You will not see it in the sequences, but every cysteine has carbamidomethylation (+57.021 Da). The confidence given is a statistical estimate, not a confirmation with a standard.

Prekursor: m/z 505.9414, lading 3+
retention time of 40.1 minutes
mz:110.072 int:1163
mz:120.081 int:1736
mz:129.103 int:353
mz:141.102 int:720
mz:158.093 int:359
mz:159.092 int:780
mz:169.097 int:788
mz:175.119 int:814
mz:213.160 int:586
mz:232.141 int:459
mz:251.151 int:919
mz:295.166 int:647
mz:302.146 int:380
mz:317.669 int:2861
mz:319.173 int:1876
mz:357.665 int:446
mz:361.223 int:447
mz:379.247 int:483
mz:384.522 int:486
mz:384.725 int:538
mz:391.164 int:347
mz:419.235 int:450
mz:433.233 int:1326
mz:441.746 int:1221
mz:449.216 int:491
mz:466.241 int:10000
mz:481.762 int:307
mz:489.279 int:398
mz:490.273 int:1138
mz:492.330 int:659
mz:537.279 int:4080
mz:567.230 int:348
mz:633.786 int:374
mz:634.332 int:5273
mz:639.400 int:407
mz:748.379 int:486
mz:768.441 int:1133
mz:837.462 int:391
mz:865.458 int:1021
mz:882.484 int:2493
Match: KLHLFENPAFSGR
Certainty: 99%
Mods: none
Theoretical neutral mass: 1514.7994 Da
Precursor error: +2.0 ppm
Protein: Beta-crystallin B3 (CRYBB3, P26998)
Neutral mass: 1514.802 Da
Fragment annotation:
- Imm-H, 110.07
- Imm-F, 120.08
- PA-CO internal, 141.10
- y1-NH3, 158.09
- PA internal, 169.10
- y1, 175.12
- y2, 232.14
- LH internal, 251.15
- y3-NH3, 302.15
- y6++, 317.67
- y3, 319.17
- b3, 379.25
- b6++, 384.73
- FEN internal, 391.16
- b7-NH3++, 433.23
- b7++, 441.75
- y4-NH3, 449.22
- y4, 466.24
- b8-NH3++, 481.76
- b8++, 490.27
- b4, 492.33
- y5, 537.28
- y6, 634.33
- b5, 639.40
- y7, 748.38
- b6, 768.44
- b7-NH3, 865.46
- b7, 882.48

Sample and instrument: Biological source: Homo sapiens. Acquired with HCD fragmentation.